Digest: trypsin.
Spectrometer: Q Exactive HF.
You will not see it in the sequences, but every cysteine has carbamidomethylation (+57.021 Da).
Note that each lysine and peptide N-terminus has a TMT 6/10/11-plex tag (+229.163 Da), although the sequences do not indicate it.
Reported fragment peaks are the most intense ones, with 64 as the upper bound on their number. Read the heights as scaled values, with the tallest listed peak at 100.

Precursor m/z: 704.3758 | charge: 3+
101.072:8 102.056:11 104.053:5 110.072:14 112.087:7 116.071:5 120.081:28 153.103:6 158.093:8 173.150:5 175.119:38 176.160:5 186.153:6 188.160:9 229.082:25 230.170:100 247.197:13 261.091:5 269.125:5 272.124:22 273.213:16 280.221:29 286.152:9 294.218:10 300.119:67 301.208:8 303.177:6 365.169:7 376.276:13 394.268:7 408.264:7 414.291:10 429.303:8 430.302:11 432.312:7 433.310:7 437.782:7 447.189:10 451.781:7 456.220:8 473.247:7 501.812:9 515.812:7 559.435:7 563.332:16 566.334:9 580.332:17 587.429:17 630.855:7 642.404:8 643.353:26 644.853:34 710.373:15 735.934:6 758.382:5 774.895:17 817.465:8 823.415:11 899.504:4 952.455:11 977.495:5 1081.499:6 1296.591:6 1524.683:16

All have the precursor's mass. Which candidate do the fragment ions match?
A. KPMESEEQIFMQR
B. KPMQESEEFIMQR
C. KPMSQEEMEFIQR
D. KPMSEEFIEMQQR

C
b and y ions matched in the spectrum: 7 for A, 11 for B, 17 for C and 8 for D.

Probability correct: 99%
Marked peaks: 101.07 [immonium Q]; 102.06 [immonium E]; 104.05 [immonium M]; 112.09 [immonium R-NH3]; 120.08 [immonium F]; 158.09 [y1-NH3]; 175.12 [y1]; 230.17 [intact tag]; 286.15 [y2-NH3]; 294.22 [b1^2]; 303.18 [y2]; 408.26 [b3^2]; 451.78 [b4^2]; 515.81 [b5^2]; 559.44 [a1]; 563.33 [y4]; 580.33 [b6^2]; 587.43 [b1]; 644.85 [b7^2]; 710.37 [b8^2]; 774.90 [b9^2]; 823.42 [y6]; 952.46 [y7]; 1081.50 [y8]; 1296.59 [y10]; 1524.68 [y12]